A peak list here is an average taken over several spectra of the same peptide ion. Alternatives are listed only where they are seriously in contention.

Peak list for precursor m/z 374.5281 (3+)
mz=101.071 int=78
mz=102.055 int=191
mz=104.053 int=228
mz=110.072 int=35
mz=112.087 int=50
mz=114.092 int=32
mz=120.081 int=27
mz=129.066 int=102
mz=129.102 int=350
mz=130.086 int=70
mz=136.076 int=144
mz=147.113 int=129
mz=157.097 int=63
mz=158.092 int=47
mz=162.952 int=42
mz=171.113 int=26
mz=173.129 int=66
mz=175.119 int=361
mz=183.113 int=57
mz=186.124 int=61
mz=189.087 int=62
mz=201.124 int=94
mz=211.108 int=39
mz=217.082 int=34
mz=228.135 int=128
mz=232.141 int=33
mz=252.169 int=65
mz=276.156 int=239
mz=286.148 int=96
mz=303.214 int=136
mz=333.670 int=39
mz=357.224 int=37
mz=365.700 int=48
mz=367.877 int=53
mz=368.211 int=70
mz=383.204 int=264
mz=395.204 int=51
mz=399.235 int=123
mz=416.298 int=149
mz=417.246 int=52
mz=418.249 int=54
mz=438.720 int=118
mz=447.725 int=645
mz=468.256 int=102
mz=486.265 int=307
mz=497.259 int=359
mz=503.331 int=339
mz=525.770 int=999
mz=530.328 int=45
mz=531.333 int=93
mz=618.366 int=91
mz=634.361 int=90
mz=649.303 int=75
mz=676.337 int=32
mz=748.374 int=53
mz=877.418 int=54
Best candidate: AGVEVDRYGR
P(correct): 99%
Mods: none; Chemical formula: C47H76N16O16; Monoisotopic mass: 1120.5625 Da; Bond coverage: 9 of 9
Ions assigned: 101.071 (a2); 102.055 (immonium E); 112.087 (immonium R-17); 129.066 (b2); 129.102 (int. GV-28); 136.076 (immonium Y); 157.097 (int. GV); 158.092 (y1-17); 175.119 (y1); 228.135 (b3); 232.141 (y2); 276.156 (y4^2+); 333.670 (y5^2+); 383.204 (y6^2+); 395.204 (y3); 438.720 (y7-18^2+); 447.725 (y7^2+); 497.259 (y8^2+); 525.770 (y9^2+); 649.303 (y5-17); 748.374 (y6-17); 877.418 (y7-17)

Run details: Sample species: Escherichia coli. Ion dissociation was performed by HCD.